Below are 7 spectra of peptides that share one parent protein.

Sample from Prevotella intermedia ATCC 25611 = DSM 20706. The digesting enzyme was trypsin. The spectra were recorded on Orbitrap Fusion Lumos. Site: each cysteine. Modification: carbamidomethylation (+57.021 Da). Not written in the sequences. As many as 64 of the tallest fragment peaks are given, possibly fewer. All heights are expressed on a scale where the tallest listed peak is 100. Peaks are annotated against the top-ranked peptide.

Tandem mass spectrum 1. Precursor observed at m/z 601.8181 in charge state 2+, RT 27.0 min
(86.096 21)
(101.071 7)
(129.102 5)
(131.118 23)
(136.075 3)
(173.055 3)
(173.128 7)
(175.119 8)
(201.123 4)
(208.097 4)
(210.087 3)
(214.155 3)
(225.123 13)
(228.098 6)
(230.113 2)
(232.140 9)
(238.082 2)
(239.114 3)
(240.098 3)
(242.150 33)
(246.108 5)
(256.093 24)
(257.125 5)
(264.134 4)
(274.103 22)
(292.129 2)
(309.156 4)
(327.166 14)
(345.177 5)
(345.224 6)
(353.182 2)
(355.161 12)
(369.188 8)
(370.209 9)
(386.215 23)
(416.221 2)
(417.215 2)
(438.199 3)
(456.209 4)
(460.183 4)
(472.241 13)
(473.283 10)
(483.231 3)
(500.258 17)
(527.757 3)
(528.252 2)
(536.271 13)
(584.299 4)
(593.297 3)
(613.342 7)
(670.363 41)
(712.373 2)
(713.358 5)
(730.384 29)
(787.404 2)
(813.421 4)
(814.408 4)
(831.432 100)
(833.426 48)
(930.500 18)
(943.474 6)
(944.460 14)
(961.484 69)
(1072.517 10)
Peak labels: 175.12 y1, 386.22 y3, 500.26 y4, 613.34 y5, 670.36 y6, 833.43 y7, 417.22 y7^2, 961.48 y8, 242.15 b2, 370.21 b3, 369.19 y3-NH3, 483.23 y4-NH3, 944.46 y8-NH3, 1072.52 y9-NH3, 225.12 b2-NH3, 353.18 b3-NH3, 214.16 a2, 257.13 internal QQ, 264.13 internal QY-CO, 292.13 internal QY, 86.10 imm L/I, 101.07 imm Q, 136.08 imm Y
Best hit: LQQYGLNPNR
How sure: 99%
Other possibilities: none found

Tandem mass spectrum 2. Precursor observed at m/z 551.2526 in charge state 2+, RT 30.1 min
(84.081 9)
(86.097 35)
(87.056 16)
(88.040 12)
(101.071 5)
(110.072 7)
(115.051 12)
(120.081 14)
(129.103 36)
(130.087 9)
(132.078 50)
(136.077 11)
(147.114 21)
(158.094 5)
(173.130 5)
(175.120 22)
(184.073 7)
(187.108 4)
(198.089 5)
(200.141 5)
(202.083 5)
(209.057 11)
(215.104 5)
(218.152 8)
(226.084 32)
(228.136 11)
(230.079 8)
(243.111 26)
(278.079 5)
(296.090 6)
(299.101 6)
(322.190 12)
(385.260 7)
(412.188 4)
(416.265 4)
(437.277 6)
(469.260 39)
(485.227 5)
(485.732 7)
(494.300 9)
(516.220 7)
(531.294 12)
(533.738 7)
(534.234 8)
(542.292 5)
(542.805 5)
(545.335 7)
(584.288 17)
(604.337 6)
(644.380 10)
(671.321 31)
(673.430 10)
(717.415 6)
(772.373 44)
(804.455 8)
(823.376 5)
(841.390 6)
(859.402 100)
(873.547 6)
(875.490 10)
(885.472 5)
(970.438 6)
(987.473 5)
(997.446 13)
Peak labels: 175.12 y1, 322.19 y2, 469.26 y3, 584.29 y4, 671.32 y5, 772.37 y6, 859.40 y7, 243.11 b2, 158.09 y1-NH3, 841.39 y7-H2O, 970.44 y8-NH3, 485.23 y8-H2O^2, 226.08 b2-NH3, 87.06 a1, 88.04 imm D, 101.07 imm Q, 120.08 imm F
Best hit: NQSTSDFFR
How sure: 99%
Other possibilities: none found
Apparently also in the isolation window: DNSLKDVLAK [z=2] - 147.11 y1, 218.15 y2, 230.08 b2, 545.34 y5, 673.43 y6, 873.55 y8, 885.47 b8

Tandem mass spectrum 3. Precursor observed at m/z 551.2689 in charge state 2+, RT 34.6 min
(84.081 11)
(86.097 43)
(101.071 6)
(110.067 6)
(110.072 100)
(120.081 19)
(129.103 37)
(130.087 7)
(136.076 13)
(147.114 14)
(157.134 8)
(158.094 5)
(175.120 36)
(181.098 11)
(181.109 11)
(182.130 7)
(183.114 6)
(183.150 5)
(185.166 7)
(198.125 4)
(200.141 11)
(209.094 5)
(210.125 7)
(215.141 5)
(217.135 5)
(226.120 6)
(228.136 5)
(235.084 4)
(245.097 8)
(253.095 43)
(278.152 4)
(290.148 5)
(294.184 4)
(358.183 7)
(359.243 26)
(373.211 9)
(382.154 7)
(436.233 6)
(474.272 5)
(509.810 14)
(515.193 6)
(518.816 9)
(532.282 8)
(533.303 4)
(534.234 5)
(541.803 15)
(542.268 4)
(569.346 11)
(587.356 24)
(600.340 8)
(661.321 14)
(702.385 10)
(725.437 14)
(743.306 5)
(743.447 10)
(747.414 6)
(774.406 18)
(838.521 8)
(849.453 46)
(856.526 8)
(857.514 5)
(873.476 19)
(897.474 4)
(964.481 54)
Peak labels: 175.12 y1, 359.24 y3, 474.27 y4, 587.36 y5, 294.18 y5^2, 702.39 y6, 849.45 y7, 964.48 y8, 253.10 b2, 515.19 b4, 743.31 b6, 158.09 y1-NH3, 569.35 y5-H2O, 235.08 b2-H2O, 382.15 b3-H2O, 542.27 parent-H2O^2, 86.10 imm L/I, 110.07 imm H, 120.08 imm F
Best hit: HDFDIDALR
How sure: 99%
Other possibilities: none found

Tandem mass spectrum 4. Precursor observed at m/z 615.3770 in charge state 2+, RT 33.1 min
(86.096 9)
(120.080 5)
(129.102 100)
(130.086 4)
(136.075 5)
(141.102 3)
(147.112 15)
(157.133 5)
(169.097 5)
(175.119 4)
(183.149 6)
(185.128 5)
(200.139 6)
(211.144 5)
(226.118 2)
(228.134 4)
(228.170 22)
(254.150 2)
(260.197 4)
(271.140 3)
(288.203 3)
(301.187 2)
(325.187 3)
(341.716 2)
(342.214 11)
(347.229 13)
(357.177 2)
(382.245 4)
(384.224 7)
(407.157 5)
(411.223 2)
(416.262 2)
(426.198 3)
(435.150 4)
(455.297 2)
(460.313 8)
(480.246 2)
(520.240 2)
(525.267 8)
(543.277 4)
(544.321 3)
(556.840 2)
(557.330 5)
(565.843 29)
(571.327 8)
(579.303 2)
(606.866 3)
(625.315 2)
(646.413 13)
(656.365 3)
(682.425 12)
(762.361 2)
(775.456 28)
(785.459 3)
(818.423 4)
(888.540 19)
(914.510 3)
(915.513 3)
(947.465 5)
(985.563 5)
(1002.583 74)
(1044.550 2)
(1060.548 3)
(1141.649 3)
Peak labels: 147.11 y1, 260.20 y2, 347.23 y3, 460.31 y4, 646.41 y6, 775.46 y7, 888.54 y8, 1002.58 y9, 565.84 y10^2, 228.17 b2, 342.21 b3, 455.30 b4, 129.10 y1-H2O, 130.09 y1-NH3, 985.56 y9-NH3, 556.84 y10-H2O^2, 557.33 y10-NH3^2, 211.14 b2-NH3, 325.19 b3-NH3, 606.87 parent-NH3^2, 200.14 internal NI-CO, 228.13 internal NI, 357.18 internal NIE, 86.10 imm L/I
Best hit: VKNIESVISLK
How sure: 99%
Other possibilities: none found
Apparently also in the isolation window: APLEGDVITDAK [z=2] - 169.10 b2, 411.22 b4, 818.42 y8, 947.47 y9, 1060.55 y10

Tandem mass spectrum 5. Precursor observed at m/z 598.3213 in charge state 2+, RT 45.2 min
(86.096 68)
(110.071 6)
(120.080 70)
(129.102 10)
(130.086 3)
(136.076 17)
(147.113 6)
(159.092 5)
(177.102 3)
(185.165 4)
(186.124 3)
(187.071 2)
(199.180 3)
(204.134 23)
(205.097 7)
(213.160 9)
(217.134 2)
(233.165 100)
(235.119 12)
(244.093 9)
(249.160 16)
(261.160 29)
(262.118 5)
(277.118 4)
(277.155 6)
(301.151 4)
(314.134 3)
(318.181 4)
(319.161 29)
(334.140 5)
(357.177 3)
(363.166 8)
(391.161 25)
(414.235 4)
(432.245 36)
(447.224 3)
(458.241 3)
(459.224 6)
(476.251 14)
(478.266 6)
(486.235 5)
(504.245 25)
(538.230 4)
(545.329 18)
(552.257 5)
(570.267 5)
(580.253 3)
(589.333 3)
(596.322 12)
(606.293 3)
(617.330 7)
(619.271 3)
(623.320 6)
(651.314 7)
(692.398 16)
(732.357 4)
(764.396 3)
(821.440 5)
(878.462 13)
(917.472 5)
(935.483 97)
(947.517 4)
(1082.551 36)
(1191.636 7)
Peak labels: 147.11 y1, 204.13 y2, 319.16 y3, 432.25 y4, 545.33 y5, 692.40 y6, 821.44 y7, 878.46 y8, 935.48 y9, 1082.55 y10, 261.16 b2, 318.18 b3, 504.25 b5, 651.31 b6, 764.40 b7, 129.10 y1-H2O, 130.09 y1-NH3, 186.12 y2-H2O, 301.15 y3-H2O, 414.24 y4-H2O, 917.47 y9-H2O, 486.24 b5-H2O, 233.17 a2, 476.25 a5, 623.32 a6, 177.10 internal FG-CO, 187.07 internal GE, 205.10 internal FG, 244.09 internal GGE, 262.12 internal FGG, 277.12 internal EF, 334.14 internal GEF, 391.16 internal FGGE, 447.22 internal GEFI, 86.10 imm L/I, 120.08 imm F
Best hit: IFGGEFIIDGK
How sure: 99%
Other possibilities: none found

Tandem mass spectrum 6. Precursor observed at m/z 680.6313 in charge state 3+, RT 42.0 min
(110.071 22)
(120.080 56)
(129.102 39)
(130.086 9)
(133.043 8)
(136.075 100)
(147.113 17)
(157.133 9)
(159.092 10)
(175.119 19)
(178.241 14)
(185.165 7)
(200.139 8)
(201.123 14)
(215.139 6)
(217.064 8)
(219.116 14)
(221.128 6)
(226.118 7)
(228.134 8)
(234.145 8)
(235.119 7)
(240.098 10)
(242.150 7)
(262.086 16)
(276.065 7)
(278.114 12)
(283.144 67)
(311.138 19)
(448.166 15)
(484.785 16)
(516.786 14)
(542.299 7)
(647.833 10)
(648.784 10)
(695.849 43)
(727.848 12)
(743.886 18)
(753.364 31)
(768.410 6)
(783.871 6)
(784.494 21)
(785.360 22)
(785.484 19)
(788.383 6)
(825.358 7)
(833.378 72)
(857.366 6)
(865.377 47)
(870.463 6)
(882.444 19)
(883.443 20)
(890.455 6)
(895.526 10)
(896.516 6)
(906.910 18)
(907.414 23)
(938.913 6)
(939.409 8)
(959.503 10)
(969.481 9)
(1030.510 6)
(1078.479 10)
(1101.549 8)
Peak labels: 175.12 y1, 516.79 y8^2, 647.83 y10^2, 727.85 y11^2, 785.36 y12^2, 865.38 y13^2, 938.91 y14^2, 311.14 b2, 484.79 y8-CH4SO^2, 695.85 y11-CH4SO^2, 753.36 y12-CH4SO^2, 833.38 y13-CH4SO^2, 906.91 y14-CH4SO^2, 283.14 a2, 120.08 imm F, 133.04 imm C(cam), 136.08 imm Y, 907.41 y14-CH4SO^2+i, 939.41 y14^2+i
Best hit: YFCDCFDAIQEM[+15.9949]IRR
How sure: 99%
Other possibilities: none found

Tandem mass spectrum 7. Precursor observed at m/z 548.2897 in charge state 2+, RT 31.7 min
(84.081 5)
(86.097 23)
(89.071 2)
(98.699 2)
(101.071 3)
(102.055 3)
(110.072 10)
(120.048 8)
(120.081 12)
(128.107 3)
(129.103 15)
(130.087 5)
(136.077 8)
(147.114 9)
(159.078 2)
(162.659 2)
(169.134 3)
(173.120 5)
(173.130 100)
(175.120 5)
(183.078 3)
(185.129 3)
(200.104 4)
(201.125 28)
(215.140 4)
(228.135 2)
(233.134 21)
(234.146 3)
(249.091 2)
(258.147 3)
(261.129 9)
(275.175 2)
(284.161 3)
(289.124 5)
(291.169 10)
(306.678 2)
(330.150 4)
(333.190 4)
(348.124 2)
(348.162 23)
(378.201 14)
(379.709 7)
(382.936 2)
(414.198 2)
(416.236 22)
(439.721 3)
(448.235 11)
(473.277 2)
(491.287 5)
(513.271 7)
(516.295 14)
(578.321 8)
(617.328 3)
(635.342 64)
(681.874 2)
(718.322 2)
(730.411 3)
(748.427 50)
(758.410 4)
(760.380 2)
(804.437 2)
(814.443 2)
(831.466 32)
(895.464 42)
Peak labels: 147.11 y1, 234.15 y2, 291.17 y3, 378.20 y4, 491.29 y5, 578.32 y6, 635.34 y7, 748.43 y8, 895.46 y9, 448.24 y9^2, 201.13 b2, 348.16 b3, 129.10 y1-H2O, 130.09 y1-NH3, 473.28 y5-H2O, 617.33 y7-H2O, 730.41 y8-H2O, 831.47 y9-CH4SO, 416.24 y9-CH4SO^2, 439.72 y9-NH3^2, 284.16 b3-CH4SO, 330.15 b3-H2O, 173.13 a2, 516.30 parent-CH4SO^2, 233.13 internal IM[+15.9949]-CO, 258.15 internal LGS, 261.13 internal IM[+15.9949], 84.08 imm K-NH3, 86.10 imm L/I
Best hit: SIM[+15.9949]LGSLSGSK
How sure: 99%
Other possibilities: none found

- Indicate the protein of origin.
  Phosphoribosylformylglycinamidine synthase (purL, A0A2G8IAN7).

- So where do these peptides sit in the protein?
  IFGGEFIIDGK (172-182), NQSTSDFFR (226-234), VKNIESVISLK (235-245), YFCDCFDAIQEMIRR (813-827), HDFDIDALR (925-933), LQQYGLNPNR (977-986), SIMLGSLSGSK (1140-1150).

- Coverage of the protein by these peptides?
  76 of 1250 residues, which is 6%.